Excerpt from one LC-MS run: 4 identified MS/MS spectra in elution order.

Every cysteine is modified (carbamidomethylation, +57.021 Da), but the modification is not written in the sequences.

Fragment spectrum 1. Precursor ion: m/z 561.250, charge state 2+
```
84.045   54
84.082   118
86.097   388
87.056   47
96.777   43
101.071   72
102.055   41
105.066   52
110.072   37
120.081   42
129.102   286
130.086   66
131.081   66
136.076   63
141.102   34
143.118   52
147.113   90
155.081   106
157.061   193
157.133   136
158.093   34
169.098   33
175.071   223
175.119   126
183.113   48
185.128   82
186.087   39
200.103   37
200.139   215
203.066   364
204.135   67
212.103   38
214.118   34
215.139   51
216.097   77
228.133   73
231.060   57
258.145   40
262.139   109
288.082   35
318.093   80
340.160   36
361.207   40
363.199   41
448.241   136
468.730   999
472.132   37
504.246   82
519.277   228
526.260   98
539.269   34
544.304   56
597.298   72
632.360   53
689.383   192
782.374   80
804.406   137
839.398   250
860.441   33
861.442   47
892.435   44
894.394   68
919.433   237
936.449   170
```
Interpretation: SDDDGLASVDK, probability 0.99
Mods: none
Elemental formula: C44H72N12O22
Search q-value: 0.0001
Fragment ions: Imm-L/I (86.097); b2 (203.066); y1-H2O (129.102); y9 (919.433); y5 (519.277); a2 (175.071); y7 (689.383); y8 (804.406); y4 (448.241); Imm-K-NH3 (84.082); y2 (262.139); y1 (147.113); b3 (318.093); y1-NH3 (130.086); y6 (632.360); y3 (361.207); internal ASV (258.145); b5-H2O (472.132); internal DDG (288.082)

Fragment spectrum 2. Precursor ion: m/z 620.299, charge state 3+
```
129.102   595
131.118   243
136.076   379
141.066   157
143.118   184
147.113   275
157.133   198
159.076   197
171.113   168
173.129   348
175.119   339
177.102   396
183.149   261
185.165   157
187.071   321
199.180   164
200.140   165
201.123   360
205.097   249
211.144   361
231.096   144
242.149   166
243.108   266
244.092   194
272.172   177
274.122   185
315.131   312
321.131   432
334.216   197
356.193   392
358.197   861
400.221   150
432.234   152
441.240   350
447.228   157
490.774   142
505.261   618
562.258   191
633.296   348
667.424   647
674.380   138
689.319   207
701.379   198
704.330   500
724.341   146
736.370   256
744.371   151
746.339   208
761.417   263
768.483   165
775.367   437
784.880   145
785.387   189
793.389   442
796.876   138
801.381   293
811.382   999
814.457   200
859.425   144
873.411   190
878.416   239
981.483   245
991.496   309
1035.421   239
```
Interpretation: LCNANGMSHLSTGDLLR, probability 0.90
Mods: only the fixed ones
Elemental formula: C75H127N25O26S2
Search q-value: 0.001
Fragment ions: y15 2+ (793.389); y1 (175.119); y7 (761.417); y14 2+ (736.370); y16 2+ (873.411); y15-NH3 2+ 13C (785.387); b2 (274.122); y15-NH3 2+ (784.880); y6 (674.380)

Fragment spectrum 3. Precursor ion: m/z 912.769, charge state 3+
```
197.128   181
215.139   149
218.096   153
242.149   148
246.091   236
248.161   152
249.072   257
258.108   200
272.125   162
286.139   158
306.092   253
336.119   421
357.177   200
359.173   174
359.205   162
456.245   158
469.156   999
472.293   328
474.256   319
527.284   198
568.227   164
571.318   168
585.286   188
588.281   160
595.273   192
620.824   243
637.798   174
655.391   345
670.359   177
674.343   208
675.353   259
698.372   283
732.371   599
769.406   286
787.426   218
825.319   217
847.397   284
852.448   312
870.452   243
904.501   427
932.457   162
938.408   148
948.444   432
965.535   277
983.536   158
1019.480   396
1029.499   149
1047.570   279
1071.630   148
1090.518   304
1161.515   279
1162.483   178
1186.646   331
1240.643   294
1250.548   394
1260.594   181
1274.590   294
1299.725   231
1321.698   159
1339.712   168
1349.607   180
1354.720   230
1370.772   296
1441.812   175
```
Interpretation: NMITGAAQMDGAILVCAATDGPMAQTK, probability 0.99
Mods: only the fixed ones
Elemental formula: C112H190N32O39S4
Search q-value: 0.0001
Fragment ions: y7 (732.371); y9 (948.444); y10 (1019.480); y12 (1250.548); y11 (1090.518); b13 (1274.590); y8 (847.397); y6 (675.353); b2 (246.091); internal DGAI (357.177); y13 (1349.607); b3 (359.173); b6 (588.281); a2 (218.096); y2 (248.161); internal GAI (242.149)

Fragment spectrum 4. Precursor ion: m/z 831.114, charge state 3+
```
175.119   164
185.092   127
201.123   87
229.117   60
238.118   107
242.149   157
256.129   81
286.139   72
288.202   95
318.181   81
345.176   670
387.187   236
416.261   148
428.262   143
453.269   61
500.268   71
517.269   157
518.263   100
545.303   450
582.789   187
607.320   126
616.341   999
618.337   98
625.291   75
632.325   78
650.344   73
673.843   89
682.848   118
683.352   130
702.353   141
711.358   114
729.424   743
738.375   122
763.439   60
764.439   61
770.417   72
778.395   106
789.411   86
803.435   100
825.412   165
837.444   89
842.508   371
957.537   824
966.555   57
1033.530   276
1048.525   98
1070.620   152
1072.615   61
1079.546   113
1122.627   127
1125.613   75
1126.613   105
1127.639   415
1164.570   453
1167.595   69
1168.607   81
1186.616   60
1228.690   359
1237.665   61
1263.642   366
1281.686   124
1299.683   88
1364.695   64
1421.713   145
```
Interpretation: IQVEHPVTEMVTGIDLIAEQLR, probability 0.99
Mods: none
Elemental formula: C109H183N29O35S
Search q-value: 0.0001
Fragment ions: y5 (616.341); y8 (957.537); y6 (729.424); b10 (1164.570); y4 (545.303); y10 (1127.639); y7 (842.508); b11 (1263.642); y11 (1228.690); b9 (1033.530); internal TGID (387.187); b10 2+ (582.789); b15 2+ (825.412); y1 (175.119); b2 (242.149); b9 2+ (517.269); y9 (1070.620); y3 (416.261); b13 (1421.713); b13-H2O 2+ (702.353); b12 2+ 13C (683.352); b5 (607.320); b12 2+ (682.848); b13 2+ (711.358); b7 (803.435); y2 (288.202); b12-H2O 2+ (673.843); internal VT (201.123); b11 2+ (632.325); internal GID (286.139); b12 (1364.695); internal VE (229.117)

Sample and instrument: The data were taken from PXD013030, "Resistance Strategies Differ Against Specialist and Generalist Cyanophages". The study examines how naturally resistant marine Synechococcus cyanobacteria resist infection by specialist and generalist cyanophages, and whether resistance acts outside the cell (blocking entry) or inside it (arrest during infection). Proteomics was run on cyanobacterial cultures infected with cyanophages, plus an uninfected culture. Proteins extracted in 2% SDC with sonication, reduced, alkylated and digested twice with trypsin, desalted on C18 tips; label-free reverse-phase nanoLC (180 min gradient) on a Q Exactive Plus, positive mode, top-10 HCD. Cleaved with trypsin. The experiment used HCD for fragmentation.